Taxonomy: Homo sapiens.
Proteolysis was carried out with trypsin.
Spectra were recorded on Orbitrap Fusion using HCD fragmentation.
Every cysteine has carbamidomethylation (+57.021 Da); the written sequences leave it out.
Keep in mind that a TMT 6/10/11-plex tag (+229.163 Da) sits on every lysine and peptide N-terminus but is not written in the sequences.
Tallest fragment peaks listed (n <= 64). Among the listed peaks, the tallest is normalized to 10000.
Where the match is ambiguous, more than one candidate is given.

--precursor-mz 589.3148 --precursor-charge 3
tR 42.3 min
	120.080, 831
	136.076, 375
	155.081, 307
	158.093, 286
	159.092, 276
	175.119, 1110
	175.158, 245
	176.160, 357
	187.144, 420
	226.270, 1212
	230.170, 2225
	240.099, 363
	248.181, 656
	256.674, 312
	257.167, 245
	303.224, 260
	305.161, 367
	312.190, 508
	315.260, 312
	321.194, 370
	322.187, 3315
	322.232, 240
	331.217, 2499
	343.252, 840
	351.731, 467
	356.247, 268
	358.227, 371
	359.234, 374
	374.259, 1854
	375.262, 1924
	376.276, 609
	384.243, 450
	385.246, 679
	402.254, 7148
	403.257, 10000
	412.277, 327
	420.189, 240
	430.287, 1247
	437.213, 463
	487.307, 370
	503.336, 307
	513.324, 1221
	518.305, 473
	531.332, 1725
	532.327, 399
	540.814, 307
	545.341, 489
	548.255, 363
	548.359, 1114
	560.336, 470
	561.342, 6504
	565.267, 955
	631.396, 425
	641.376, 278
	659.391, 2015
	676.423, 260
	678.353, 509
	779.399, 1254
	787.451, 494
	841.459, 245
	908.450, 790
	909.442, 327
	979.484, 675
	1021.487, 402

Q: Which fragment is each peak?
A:
- y1 +R, 175.119
- y2 +F, 322.187
- y3 +D, 437.213
- y4 +Q, 565.267
- y5 +L, 678.353
- y6 +T, 779.399
- y7 +E, 908.450
- y8 +A, 979.484
- b1 +I, 343.252
- b2 +S, 430.287
- b3 +T, 531.332
- b4 +Q, 659.391
- b5 +Q, 787.451
- y1-NH3, 158.093
- y2-NH3, 305.161
- y3-NH3, 420.189
- b2-H2O, 412.277
- b3-H2O, 513.324
- b4-H2O, 641.376
- b6-NH3, 841.459
- a1, 315.260
- a3, 503.336
- a4, 631.396
- Imm-F, 120.080
- cleaved tag, 230.170

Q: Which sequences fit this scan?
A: ISTQQAETLQDFR (confidence 99%)